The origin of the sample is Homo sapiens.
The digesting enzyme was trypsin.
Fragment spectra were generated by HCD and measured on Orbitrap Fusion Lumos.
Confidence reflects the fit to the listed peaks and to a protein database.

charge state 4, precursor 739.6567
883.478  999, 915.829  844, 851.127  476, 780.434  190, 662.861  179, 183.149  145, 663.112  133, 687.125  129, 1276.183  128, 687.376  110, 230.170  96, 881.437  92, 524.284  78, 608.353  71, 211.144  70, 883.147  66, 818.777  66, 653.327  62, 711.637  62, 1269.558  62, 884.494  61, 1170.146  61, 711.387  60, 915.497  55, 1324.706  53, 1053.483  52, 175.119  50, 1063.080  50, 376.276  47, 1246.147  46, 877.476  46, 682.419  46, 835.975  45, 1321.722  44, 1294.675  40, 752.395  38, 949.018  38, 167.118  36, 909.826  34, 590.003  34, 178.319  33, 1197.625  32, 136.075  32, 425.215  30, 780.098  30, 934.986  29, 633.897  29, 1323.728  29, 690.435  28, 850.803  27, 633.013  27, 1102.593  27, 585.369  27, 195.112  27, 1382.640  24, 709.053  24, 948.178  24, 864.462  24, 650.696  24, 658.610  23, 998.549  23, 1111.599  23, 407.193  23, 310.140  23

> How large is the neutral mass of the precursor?
2954.598 Da; that is (m/z − 1.00728) times 4.

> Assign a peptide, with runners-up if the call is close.
LPPPPDIK[TMT6plex]K[TMT6plex]EISEGDEVEVYSR
Match confidence: confident
Close rivals: none

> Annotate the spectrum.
{"175.119": "y(1)", "425.215": "y(3)", "524.284": "y(4)", "653.327": "y(5)", "752.395": "y(6)", "881.437": "y(7)", "1053.483": "y(9)", "1269.558": "y(11)", "1382.640": "y(12)", "1170.146": "y(16) 2+", "780.434": "y(16) 3+", "818.777": "y(17) 3+", "1276.183": "y(18) 2+", "851.127": "y(18) 3+", "1324.706": "y(19) 2+", "883.478": "y(19) 3+", "662.861": "y(19) 4+", "915.829": "y(20) 3+", "687.125": "y(20) 4+", "948.178": "y(21) 3+", "711.387": "y(21) 4+", "211.144": "b(2)", "183.149": "a(2)", "167.118": "int PP-CO", "195.112": "int PP", "310.140": "int PPD", "407.193": "int PPPD", "136.075": "imm. Y", "230.170": "tag ion", "663.112": "y(19) 4+ iso1", "687.376": "y(20) 4+ iso1", "711.637": "y(21) 4+ iso1"}